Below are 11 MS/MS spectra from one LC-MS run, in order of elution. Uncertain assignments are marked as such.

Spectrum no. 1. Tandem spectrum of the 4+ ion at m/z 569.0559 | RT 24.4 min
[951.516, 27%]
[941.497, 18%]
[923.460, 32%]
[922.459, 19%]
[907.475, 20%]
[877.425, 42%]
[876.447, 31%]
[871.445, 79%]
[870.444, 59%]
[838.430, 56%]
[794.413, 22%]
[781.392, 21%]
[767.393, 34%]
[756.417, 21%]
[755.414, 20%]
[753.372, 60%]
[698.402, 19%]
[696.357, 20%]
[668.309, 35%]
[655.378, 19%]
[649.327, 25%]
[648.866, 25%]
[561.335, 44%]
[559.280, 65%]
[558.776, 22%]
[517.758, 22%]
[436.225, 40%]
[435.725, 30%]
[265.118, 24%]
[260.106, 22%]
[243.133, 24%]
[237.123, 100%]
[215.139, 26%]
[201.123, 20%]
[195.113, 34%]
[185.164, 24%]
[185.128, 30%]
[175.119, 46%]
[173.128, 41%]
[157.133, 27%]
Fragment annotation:
655.378	y7
648.866	y14 2+
698.402	y15 2+ +V
907.475	b18 2+
Sequence: KSQDFAAEVAAQTAAKPVASPGK with an M+1 precursor
Probability correct: 40%
Measured neutral mass: 2272.194 Da (M+1 peak)

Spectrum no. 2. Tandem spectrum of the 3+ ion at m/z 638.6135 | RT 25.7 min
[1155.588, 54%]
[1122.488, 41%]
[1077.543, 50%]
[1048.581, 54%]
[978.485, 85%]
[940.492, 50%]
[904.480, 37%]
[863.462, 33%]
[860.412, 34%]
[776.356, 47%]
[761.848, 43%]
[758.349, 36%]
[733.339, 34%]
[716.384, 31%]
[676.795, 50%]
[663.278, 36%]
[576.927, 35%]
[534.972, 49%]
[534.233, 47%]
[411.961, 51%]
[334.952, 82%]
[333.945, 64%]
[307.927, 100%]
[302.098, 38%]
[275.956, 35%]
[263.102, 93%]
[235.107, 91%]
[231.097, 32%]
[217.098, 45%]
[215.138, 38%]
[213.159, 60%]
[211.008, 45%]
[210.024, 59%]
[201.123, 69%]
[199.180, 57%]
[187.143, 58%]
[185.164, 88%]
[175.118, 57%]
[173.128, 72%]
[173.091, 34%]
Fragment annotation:
534.233	y4
663.278	y5 +E
776.356	y6 +I
1122.488	y9 +AQM[+15.9949]
676.795	y11 2+ +TE
733.339	y12 2+ +L
761.848	y13 2+ +G
263.102	b2 +FD
758.349	y6-H2O
235.107	a2
302.098	int DEG
Sequence: FDEGLTEAQM[+15.9949]IEHM[+31.9898]SK
Probability correct: 90%
Molecular formula: C79H124N20O31S2; Calculated monoisotopic mass: 1912.8183 Da; Bonds covered: 8 of 15; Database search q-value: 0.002; Measured neutral mass: 1912.819 Da

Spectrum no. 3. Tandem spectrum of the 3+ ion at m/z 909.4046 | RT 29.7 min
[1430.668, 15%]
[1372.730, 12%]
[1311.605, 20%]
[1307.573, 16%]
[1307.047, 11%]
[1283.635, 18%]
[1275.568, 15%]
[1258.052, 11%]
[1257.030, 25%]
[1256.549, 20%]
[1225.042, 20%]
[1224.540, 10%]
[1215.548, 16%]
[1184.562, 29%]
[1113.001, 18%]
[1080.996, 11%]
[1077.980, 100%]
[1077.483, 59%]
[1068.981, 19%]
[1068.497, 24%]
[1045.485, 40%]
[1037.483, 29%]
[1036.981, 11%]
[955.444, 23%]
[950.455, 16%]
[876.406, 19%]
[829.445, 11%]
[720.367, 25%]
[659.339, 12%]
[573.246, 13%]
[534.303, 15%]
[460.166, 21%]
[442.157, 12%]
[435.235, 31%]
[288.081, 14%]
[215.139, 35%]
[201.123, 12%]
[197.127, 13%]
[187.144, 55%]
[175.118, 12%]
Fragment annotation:
175.118	y1 +R
435.235	y3 +PY
534.303	y4 +V
720.367	y6 +GE
950.455	y8 +TE
1037.483	y9 +S
1184.562	y10 +F
1283.635	y11 +V
1430.668	y12 +M[+15.9949]
1077.483	y18 2+
1113.001	y19 2+ +A
1256.549	y22 2+ +GDD
1307.047	y23 2+ +T
215.139	b2 +IT
573.246	b6
1045.485	y18-CH4SO 2+
1068.981	y18-NH3 2+
1080.996	y19-CH4SO 2+
1224.540	y22-CH4SO 2+
197.127	b2-H2O
187.144	a2
288.081	int GDD
1077.980	y18 2+ isotope
1225.042	y22-CH4SO 2+ isotope
Sequence: ITGDDAP[+15.9949]GETWHM[+15.9949]VFSTEGEVPYR
Probability correct: 40%
Also possible: ITGDDAPGETW[+15.9949]HM[+15.9949]VFSTEGEVPYR 25%; ITGDDAPGETWH[+15.9949]M[+15.9949]VFSTEGEVPYR 5%
Measured neutral mass: 2725.192 Da

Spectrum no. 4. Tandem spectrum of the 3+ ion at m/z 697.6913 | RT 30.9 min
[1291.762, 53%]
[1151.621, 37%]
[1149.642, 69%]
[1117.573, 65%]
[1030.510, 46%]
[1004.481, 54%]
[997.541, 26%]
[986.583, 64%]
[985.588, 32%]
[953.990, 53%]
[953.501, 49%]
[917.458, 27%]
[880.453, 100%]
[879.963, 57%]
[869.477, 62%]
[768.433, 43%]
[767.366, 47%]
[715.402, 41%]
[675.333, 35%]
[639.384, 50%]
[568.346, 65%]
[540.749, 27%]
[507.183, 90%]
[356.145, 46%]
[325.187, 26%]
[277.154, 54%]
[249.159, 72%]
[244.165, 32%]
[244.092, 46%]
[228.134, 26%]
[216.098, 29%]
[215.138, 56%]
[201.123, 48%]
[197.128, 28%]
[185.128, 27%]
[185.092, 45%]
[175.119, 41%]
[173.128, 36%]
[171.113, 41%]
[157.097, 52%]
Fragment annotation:
715.402	y7
1030.510	y10 +EDA
879.963	y17 2+
953.501	y18 2+ +F
185.092	b2 +SP
201.123	y2-NH3
768.433	y8-H2O
157.097	a2
Sequence: SPFGTDTLLKEDAPETAVAK with an M+1 precursor
Probability correct: 60%
Measured neutral mass: 2090.052 Da (M+1 peak)

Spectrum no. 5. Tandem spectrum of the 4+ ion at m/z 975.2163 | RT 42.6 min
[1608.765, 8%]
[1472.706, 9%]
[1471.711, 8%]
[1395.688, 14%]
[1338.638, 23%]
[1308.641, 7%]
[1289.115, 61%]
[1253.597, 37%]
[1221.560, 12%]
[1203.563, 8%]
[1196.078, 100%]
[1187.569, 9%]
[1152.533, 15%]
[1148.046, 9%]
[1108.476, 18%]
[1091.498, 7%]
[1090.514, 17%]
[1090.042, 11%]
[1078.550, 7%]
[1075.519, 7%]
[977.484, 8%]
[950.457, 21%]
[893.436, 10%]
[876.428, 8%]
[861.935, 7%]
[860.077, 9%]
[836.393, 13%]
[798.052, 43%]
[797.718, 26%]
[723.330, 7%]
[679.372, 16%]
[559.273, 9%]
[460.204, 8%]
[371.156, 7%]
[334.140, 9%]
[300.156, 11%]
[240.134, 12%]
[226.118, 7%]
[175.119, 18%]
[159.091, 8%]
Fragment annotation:
175.119	y1 +R
950.457	y8
1078.550	y9 +K
1308.641	y11 +TE
1471.711	y12 +Y
1608.765	y13 +H
1090.042	y18 2+
1196.078	y20 2+ +PD
797.718	y20 3+
1253.597	y21 2+ +D
1289.115	y22 2+ +A
1338.638	y23 2+ +V
559.273	b6
1108.476	b11
1221.560	b12 +L
1187.569	y20-NH3 2+
240.134	b3-H2O
1203.563	b12-H2O
300.156	int GEL
334.140	int EFG
798.052	y20 3+ isotope
1472.706	y12 isotope
Sequence: VSAETASEFGELVADPDTNELLHYTEKPETFVSDR with an M+1 precursor
Probability correct: 90%
Molecular formula: C170H258N42O63; Calculated monoisotopic mass: 3895.8276 Da; Bonds covered: 13 of 34; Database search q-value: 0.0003; Measured neutral mass: 3896.836 Da (M+1 peak)

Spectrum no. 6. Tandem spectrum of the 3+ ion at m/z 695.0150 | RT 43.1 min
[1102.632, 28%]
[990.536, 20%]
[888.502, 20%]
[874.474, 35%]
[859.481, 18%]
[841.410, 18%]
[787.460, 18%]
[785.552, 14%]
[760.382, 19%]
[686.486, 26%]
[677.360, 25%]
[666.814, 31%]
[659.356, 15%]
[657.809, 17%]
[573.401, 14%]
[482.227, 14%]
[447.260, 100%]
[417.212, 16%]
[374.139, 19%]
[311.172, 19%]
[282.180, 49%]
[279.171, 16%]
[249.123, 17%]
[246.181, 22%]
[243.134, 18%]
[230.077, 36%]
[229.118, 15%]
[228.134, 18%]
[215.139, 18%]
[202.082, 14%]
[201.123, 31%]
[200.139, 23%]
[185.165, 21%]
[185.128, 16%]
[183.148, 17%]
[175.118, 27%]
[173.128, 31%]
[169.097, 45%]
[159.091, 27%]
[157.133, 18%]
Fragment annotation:
573.401	y5
686.486	y6 +L
785.552	y7 +V
230.077	b2 +DN
202.082	a2
Sequence: DNIDEM[+15.9949]SSTNSSVLLSILK with an M+1 precursor
Probability correct: 60%
Measured neutral mass: 2082.023 Da (M+1 peak)

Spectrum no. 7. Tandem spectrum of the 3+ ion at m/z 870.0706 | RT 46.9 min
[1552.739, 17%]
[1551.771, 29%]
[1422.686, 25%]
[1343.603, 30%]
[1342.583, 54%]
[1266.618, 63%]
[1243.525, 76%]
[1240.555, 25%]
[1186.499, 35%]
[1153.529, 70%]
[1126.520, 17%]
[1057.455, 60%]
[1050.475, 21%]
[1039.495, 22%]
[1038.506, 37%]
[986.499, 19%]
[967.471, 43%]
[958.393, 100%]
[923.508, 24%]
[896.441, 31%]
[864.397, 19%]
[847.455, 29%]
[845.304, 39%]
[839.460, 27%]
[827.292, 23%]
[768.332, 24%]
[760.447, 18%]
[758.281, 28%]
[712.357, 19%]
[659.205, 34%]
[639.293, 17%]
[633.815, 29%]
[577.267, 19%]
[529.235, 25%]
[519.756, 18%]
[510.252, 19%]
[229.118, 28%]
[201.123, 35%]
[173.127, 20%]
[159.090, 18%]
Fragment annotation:
510.252	y4
639.293	y5 +E
768.332	y6 +E
896.441	y7 +K
967.471	y8 +A
1038.506	y9 +A
519.756	y9 2+
1153.529	y10 +D
577.267	y10 2+
1266.618	y11 +L
633.815	y11 2+
1422.686	y13 +GV
1551.771	y14 +E
659.205	b5
758.281	b6 +V
845.304	b7 +S
958.393	b8 +L
1057.455	b9 +V
529.235	b9 2+
1186.499	b10 +E
1243.525	b11 +G
1342.583	b12 +V
827.292	b7-H2O
864.397	precursor-NH3 3+
173.127	int SL-CO
201.123	int SL
229.118	int VE
Sequence: C[+39.9949]REDDVSLVEGVLDAAKEEYAEK
Probability correct: 70%
Measured neutral mass: 2607.190 Da

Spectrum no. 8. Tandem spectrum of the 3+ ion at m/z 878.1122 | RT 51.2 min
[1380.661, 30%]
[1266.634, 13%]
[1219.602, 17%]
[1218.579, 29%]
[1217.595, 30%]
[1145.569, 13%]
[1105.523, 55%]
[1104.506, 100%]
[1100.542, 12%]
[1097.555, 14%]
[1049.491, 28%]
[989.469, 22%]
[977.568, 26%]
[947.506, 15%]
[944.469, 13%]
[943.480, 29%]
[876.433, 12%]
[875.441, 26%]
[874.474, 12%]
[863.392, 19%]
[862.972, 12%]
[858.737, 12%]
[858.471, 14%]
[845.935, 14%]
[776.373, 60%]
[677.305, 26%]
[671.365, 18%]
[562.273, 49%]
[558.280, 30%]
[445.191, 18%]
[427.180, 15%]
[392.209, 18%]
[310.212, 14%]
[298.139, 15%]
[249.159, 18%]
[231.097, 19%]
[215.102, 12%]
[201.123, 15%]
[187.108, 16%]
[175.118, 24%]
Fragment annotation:
175.118	y1 +R
562.273	y5
677.305	y6 +D
776.373	y7 +V
875.441	y8 +V
989.469	y9 +N
1104.506	y10 +N[+0.9840]
1217.595	y11 +L
1380.661	y12 +Y
215.102	b2 +DV
445.191	b4 +TE
558.280	b5 +L
671.365	b6 +I
943.480	b9 +GNT
944.469	y17-NH3 2+
298.139	b3-H2O
427.180	b4-H2O
187.108	a2
201.123	int VT
231.097	int TE
310.212	int PLV
Sequence: DVTELIGNTPLVYLN[+0.9840]NVVDGC[+57.0215]VAR
Probability correct: 90%
Also possible: DVTELIGNTPLVYLNN[+0.9840]VVDGC[+57.0215]VAR 10%
Molecular formula: C114H186N30O39S; Calculated monoisotopic mass: 2631.3214 Da; Bonds covered: 14 of 23; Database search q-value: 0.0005; Measured neutral mass: 2631.315 Da

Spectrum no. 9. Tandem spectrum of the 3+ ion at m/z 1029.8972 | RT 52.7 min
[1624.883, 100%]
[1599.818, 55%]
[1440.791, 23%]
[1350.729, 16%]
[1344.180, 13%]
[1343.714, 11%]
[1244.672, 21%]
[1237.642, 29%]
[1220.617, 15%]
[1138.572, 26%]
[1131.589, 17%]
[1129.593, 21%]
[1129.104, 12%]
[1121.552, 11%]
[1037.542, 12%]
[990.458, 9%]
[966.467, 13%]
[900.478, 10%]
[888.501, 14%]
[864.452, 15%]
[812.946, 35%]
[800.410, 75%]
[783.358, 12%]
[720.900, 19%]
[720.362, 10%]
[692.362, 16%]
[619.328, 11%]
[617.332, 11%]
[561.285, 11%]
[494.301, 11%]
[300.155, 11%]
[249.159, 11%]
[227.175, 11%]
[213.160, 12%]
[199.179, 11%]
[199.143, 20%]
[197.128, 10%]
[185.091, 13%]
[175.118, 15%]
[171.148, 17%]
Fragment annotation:
888.501	y8
1131.589	y10 +NE
1244.672	y11 +L
1440.791	y13 +PV
720.900	y13 2+
1624.883	y15 +PS
812.946	y15 2+
227.175	b2 +IL
1138.572	b11
1237.642	b12 +V
1350.729	b13 +I
494.301	b5-H2O
1121.552	b11-NH3
1220.617	b12-NH3
199.179	a2
185.091	int PS
197.128	int PV
213.160	int VI
300.155	int GEL
Sequence: ILEVGPENASQVILPSPVLNEGELESLLK
Probability correct: 90%
Molecular formula: C138H231N33O46; Calculated monoisotopic mass: 3086.6751 Da; Bonds covered: 9 of 28; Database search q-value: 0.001; Measured neutral mass: 3086.670 Da

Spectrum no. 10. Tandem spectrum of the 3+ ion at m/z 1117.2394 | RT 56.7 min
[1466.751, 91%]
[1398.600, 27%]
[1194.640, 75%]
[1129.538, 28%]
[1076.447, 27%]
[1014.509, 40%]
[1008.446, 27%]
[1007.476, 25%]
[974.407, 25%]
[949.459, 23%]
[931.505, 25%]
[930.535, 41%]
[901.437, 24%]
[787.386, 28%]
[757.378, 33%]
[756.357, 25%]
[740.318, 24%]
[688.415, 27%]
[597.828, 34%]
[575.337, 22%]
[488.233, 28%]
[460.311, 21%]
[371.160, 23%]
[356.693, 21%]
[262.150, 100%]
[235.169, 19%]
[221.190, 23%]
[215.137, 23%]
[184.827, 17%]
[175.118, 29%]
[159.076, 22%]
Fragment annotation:
460.311	y4
575.337	y5 +N[+0.9840]
688.415	y6 +L
1194.640	y10
597.828	y10 2+
1466.751	y13 +GNT
159.076	b2 +SA
488.233	b5 +TEV
787.386	b8 +EGL
1014.509	b10 +NI
371.160	b4-H2O
215.137	int TI
Sequence: SATEVEGLNIAEDVTQLIGNTPM[+15.9949]VYLN[+0.9840]TIVK
Probability correct: 85%
Molecular formula: C146H241N35O52S; Calculated monoisotopic mass: 3348.7011 Da; Bonds covered: 9 of 30; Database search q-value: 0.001; Measured neutral mass: 3348.696 Da

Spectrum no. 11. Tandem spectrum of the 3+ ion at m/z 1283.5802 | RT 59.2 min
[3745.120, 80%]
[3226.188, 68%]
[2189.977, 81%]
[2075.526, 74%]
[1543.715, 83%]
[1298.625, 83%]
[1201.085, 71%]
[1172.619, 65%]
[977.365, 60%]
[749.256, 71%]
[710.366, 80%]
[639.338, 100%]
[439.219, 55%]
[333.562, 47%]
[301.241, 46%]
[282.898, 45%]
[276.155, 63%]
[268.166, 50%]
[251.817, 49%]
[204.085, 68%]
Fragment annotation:
276.155	y2 +EK
439.219	y3 +Y
639.338	y5 +SL
710.366	y6 +A
1543.715	y13
2189.977	y18
749.256	b6
977.365	b8 +DL
Sequence: DDEEIM[+15.9949]DLVDPSAPLPDWFTEQDLANYASLYEK with an M+3 precursor
Probability correct: 90%
Molecular formula: C171H249N37O62S; Calculated monoisotopic mass: 3844.7189 Da; Bonds covered: 8 of 32; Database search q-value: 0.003; Measured neutral mass: 3847.719 Da (M+3 peak)

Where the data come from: Biological source: Nicotiana benthamiana. The study asks how TOR kinase regulates the chloroplast ppGpp synthase RSH3. Proteomic runs in Nicotiana benthamiana leaves test proximity labelling of proteins by TurboID-LST8 against a TurboID-YFP control (with or without co-expressed RSH3-GFP, 30 min or 2 h biotin). They also map phosphosites on immunoprecipitated RSH3 N-terminal region-GFP after TOR inhibition with AZD-8055 or a mock control. Sample conditions: material: leaf; treatment: biotin labelling; time: 2 h; extract: streptavidin enrichment of biotinylated proteins. The digestion used trypsin. Which instrument and fragmentation? Q Exactive and HCD.